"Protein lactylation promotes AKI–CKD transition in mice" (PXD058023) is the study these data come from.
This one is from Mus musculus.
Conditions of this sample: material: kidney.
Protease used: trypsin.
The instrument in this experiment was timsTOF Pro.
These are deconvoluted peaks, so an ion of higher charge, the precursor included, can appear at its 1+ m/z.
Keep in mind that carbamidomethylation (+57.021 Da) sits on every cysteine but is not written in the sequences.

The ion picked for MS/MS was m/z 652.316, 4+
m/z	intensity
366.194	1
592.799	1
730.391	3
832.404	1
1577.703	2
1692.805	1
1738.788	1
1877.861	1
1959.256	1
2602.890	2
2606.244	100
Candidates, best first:
1. IEGHK[+86.0368]EIHCSENGLWSNEKPR, 30%
Measured neutral mass: 2605.235 Da
Annotation: p = 2606.244; y6 = 730.391; b13 = 1577.703